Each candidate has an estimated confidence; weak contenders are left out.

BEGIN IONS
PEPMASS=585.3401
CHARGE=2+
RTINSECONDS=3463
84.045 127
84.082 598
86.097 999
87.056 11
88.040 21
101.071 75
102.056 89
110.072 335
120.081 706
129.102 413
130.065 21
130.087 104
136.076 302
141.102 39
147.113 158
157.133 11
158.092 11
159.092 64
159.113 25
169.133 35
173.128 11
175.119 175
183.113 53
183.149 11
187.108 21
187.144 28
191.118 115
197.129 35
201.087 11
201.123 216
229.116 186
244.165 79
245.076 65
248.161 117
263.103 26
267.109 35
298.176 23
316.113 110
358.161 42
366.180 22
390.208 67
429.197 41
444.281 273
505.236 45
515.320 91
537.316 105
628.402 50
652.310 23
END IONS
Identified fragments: 147.113 is y1 +K, 248.161 is y2 +T, 444.281 is y4 +PV, 515.320 is y5 +A, 628.402 is y6 +L, 229.116 is b2 +ID, 358.161 is b3 +E, 429.197 is b4 +A, 129.102 is y1-H2O, 130.087 is y1-NH3, 201.123 is a2, 298.176 is int(PVT), 316.113 is int(DEA), 84.045 is imm E-H2O, 84.082 is imm K-NH3, 86.097 is imm L/I, 88.040 is imm D, 102.056 is imm E
Proposed peptides: {"IDEALLAPVTK": "99%"}
Molecular formula: C53H92N12O17
Mass error: -4.0 ppm
Measured neutral mass: 1168.666 Da

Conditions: Sampled organism(s): Arabidopsis thaliana. Sample conditions: strain: Col-0; material: roots; treatment: naphthyl acetic acid; dose: 5 µM; time: 3 days after treatment (17 days growth); medium: 0.3x Murashige and Skoog, 1% sucrose, liquid; extract: anti-GFP co-immunoprecipitation of crosslinked microsomes. Proteins were proteolysed with trypsin. The mass spectrometer was Q Exactive.